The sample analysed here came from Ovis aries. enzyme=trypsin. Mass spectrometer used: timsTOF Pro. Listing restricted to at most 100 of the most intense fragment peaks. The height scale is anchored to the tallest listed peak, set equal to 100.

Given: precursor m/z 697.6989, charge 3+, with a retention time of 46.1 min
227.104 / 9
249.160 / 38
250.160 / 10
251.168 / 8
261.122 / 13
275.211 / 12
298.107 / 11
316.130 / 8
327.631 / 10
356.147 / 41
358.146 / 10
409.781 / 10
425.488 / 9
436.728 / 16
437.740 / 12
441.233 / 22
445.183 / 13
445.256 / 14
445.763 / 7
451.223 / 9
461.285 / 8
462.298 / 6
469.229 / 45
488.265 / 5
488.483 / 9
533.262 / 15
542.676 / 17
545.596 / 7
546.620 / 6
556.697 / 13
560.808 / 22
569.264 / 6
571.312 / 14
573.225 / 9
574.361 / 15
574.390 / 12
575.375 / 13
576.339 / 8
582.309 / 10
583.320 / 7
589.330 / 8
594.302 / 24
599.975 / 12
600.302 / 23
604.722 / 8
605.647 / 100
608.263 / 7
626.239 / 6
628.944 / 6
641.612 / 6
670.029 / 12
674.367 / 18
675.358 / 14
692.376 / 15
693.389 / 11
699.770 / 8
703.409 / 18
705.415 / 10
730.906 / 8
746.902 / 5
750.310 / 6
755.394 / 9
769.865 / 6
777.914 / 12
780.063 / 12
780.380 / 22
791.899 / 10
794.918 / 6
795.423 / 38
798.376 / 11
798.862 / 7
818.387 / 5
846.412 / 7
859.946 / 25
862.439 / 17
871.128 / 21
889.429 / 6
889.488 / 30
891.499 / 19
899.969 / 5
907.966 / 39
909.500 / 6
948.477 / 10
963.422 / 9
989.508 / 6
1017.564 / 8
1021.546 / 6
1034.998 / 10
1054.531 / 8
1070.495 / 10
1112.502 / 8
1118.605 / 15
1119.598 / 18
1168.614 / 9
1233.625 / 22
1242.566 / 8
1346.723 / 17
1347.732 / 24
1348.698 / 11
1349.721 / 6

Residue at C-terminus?
Lysine, written K.

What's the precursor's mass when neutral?
Applying (m/z − 1.00728) × 3 yields 2090.075 Da.

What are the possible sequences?
1) LYPEEILDTQWELWKK (high)

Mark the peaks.
605.647  y14(3+)
907.966  y14(2+)
249.160  a2
889.488  y6
1347.732  y10+i
1233.625  y9
703.409  y5
1346.723  y10
574.361  y4
1118.605  y8
445.256  y6(2+)
275.211  y2
461.285  y3
1017.564  y7
989.508  y15(2+)
794.918  y12(2+)